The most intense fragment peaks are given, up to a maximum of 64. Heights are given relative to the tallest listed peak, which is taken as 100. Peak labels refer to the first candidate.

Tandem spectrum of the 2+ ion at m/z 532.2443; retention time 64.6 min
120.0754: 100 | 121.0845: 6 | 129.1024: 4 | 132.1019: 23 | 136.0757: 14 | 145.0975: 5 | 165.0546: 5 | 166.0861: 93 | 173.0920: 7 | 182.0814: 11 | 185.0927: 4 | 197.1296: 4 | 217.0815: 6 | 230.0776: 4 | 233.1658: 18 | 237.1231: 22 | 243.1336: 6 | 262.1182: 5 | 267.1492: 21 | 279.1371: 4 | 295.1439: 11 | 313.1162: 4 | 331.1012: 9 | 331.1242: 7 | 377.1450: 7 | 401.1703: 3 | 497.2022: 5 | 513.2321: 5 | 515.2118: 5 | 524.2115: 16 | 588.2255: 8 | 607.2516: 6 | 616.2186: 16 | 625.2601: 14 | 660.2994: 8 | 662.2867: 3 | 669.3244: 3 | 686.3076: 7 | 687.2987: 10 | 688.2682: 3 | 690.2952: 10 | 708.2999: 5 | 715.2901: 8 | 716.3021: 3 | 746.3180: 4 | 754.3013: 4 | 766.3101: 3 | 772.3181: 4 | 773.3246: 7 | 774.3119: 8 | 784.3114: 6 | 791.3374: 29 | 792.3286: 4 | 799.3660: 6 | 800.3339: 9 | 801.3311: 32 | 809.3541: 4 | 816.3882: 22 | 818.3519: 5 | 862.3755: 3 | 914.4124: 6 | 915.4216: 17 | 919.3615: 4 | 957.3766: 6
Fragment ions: y1 = 166.0861, y2 = 237.1231, b2 = 295.1439, b4 = 524.2115, b5 = 625.2601, b5-H2O = 607.2516, b6-H2O = 708.2999, a2 = 267.1492, int(NDT-H2O) = 313.1162, int(NDT) = 331.1242, int(FND) = 377.1450
Top hit: FFNDTTTAF - 99%
Formula: C50H66N10O16
Precursor mass error: +7.7 ppm
Share of listed intensity explained: 29%
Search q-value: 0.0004
Organism: Homo sapiens

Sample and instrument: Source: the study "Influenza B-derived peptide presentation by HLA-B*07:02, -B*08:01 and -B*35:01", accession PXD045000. Species of origin: Homo sapiens. Cryomilled cell lysis, HLA-I immunoaffinity purification with W6/32, acid elution, RP-HPLC fractionation pooled into 9 pools, iRT peptides spiked; DDA LC-MS/MS on Q Exactive Plus. The sample: strain: C1R.B*35:01; material: B-lymphoblastoid cells; genotype: transfected with HLA-B*35:01; treatment: uninfected; extract: HLA class I peptides immunopurified with W6/32 antibody; fraction: pool 2. Note that the peptides were measured with no protease digestion.